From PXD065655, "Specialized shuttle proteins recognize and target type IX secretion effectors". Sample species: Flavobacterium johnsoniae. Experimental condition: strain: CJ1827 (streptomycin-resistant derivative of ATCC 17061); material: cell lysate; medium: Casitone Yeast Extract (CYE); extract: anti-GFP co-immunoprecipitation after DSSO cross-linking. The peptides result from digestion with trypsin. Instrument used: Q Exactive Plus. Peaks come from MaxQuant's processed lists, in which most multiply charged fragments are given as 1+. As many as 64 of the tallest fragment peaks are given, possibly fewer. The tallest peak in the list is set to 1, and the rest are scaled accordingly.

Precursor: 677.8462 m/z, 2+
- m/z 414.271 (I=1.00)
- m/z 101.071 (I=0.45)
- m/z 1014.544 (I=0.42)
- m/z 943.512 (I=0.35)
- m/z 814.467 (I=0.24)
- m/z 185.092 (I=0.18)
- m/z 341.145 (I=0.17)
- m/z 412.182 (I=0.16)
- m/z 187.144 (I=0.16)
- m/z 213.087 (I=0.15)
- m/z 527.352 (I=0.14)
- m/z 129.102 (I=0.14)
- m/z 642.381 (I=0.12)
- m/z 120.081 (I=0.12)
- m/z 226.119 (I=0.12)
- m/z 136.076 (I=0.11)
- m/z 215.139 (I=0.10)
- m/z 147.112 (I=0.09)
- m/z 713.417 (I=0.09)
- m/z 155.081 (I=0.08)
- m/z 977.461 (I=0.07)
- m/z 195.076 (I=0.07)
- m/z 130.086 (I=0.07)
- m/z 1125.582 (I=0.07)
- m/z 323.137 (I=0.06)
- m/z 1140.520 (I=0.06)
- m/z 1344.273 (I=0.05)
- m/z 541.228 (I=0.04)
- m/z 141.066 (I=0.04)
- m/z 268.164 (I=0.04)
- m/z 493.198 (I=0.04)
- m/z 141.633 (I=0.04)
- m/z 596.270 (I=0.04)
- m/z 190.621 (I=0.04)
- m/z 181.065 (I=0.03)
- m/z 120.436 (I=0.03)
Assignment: DPQAETADIPGIK (0.99)
Modifications: none; Molecular formula: C58H95N15O22; Matched intensity: 82%; Bonds covered: 9 of 12; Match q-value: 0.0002; Neutral mass: 1353.678 Da
Explained peaks: Imm-Q 101.07, y1-H2O 129.10, y1-NH3 130.09, y1 147.11, int PG 155.08, a2 185.09, b2-H2O 195.08, b2 213.09, int PQ 226.12, int IPG 268.16, b3-H2O 323.14, b3 341.15, b4 412.18, y4 414.27, y5 527.35, b5 541.23, y6 642.38, y7 713.42, y8 814.47, y9 943.51, y10 1014.54, y11-NH3 1125.58